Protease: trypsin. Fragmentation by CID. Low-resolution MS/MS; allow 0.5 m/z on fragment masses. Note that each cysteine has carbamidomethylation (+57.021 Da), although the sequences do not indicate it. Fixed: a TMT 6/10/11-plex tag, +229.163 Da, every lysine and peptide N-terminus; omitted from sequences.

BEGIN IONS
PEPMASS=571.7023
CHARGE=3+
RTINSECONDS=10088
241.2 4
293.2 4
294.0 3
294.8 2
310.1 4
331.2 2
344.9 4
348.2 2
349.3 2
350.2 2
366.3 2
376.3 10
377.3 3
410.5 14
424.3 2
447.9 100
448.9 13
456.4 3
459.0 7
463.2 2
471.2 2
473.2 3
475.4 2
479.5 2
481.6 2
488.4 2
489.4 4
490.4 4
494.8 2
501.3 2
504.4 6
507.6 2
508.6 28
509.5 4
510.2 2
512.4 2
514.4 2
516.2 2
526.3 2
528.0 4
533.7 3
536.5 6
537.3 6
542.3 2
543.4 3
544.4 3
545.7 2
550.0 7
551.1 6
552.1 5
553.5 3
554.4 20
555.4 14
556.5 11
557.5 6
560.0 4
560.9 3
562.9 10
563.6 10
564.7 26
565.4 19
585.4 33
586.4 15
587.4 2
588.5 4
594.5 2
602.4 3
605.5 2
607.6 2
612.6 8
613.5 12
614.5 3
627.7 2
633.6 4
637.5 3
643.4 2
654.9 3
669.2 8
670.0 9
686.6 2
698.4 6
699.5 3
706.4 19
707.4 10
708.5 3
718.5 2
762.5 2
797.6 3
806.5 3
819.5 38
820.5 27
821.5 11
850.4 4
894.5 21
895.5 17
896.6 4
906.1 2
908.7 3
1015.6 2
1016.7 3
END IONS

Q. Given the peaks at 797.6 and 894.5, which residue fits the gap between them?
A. Observed difference: 96.9. Matching residue: proline (P). Residue mass: 97.1.

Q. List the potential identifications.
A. YISLLPVIPVTLR, very strong, 99%

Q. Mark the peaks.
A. 585.4: y5, 698.4: y6 +I, 797.6: y7 +V, 894.5: y8 +P, 447.9: y8^2, 706.4: b4, 819.5: b5 +L, 1015.6: b7 +PV, 508.6: b7^2, 564.7: b8^2 +I, 613.5: b9^2 +P, 586.4: y5 iso1, 699.5: y6 iso1, 707.4: b4 iso1

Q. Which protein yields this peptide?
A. Sterol regulatory element-binding protein cleavage-activating protein (SCAP, Q12770), residues 648 to 660.

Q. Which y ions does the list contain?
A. y5, y6, y7 and y8.